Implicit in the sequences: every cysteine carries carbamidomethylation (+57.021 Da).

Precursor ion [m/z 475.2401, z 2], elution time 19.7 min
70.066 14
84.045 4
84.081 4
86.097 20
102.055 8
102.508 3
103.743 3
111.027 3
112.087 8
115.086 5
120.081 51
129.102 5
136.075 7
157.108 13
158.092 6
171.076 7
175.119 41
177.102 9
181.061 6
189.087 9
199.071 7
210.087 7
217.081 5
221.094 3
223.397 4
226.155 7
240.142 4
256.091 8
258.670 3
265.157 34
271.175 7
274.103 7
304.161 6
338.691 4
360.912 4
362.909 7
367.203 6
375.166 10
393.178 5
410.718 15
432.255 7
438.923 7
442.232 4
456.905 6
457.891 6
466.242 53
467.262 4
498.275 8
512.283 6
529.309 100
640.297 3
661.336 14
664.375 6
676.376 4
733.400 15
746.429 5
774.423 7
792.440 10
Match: ESGFPKER
P(correct): 0.99
Mods: none; Theoretical neutral mass: 948.4665 Da; Precursor error: -0.9 ppm; Backbone bonds with an ion: 7 of 7; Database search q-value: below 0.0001; From protein: Malate dehydrogenase (mdh, A0ABM5M028); Location: 137-144; Species: Bacillus atrophaeus; Precursor neutral mass: 948.466 Da; Order taken from the database: none
Fragment assignments:
175.119	y1
304.161	y2
432.255	y3
529.309	y4
265.157	y4²⁺
676.376	y5
338.691	y5²⁺
733.400	y6
367.203	y6²⁺
410.718	y7²⁺
217.081	b2
274.103	b3
157.108	y1-H2O
158.092	y1-NH3
512.283	y4-NH3
199.071	b2-H2O
256.091	b3-H2O
102.055	a1
189.087	a2
226.155	PK internal
70.066	imm. P
84.045	imm. E-H2O
84.081	imm. K-NH3
112.087	imm. R-NH3
120.081	imm. F
Probably mixed in: RQAAAYIR (2+), giving b5 498.275, b6 661.336, y6 664.375, b7 774.423, y7 792.440

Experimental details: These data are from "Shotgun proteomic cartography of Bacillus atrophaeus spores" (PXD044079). The biological source of the sample is Bacillus atrophaeus ATCC 9372. Conditions of this sample: strain: ATCC 9372; material: spores; extract: SDS-PAGE single band, trypsin digest. Digestion: trypsin. For these measurements the instrument was Q Exactive HF.